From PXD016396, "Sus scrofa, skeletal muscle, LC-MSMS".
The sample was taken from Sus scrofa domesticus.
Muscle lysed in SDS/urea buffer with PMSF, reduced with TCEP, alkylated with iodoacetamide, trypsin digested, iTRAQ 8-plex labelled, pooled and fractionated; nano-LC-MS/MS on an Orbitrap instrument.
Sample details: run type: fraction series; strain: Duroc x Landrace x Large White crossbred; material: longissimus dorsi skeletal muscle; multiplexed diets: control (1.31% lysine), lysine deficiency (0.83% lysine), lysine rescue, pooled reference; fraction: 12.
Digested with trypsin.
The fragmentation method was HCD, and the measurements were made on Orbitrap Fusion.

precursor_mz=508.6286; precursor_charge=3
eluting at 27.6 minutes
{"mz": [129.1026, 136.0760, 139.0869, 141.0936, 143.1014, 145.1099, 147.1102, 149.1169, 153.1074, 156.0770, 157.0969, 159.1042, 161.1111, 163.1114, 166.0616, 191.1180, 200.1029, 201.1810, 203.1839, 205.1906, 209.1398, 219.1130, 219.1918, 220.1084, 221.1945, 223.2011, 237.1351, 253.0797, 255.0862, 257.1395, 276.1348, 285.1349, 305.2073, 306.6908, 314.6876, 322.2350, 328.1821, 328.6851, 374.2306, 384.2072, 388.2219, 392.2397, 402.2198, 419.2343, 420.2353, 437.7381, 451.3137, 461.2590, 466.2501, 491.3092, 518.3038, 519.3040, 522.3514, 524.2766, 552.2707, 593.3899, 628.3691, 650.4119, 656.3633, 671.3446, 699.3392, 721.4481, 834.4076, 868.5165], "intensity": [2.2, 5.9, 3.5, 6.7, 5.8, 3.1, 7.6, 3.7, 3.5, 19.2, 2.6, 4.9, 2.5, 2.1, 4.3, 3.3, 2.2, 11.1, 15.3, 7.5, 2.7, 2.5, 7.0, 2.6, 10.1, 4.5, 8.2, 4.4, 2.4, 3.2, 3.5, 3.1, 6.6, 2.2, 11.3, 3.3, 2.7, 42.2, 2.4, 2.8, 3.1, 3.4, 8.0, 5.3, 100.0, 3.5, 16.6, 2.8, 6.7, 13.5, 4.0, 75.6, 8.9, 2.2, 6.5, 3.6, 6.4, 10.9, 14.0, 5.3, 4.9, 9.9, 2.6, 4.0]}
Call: [iTRAQ8plex]-DVHFAGAAK[iTRAQ8plex], probability 0.99
Neutral mass: 1522.864 Da
Annotated peaks: 191.1180 is internal FA-CO | 200.1029 is internal AGA | 209.1398 is internal VH-CO | 219.1130 is internal FA | 237.1351 is internal VH | 257.1395 is internal HF-CO | 276.1348 is internal FAG | 285.1349 is internal HF | 328.6851 is b3++ | 392.2397 is a1 | 402.2198 is b4++ | 420.2353 is b1 | 437.7381 is b5++ | 451.3137 is y1 | 466.2501 is b6++ | 491.3092 is a2 | 519.3040 is b2 | 522.3514 is y2 | 593.3899 is y3 | 628.3691 is a3 | 650.4119 is y4 | 656.3633 is b3 | 721.4481 is y5 | 868.5165 is y6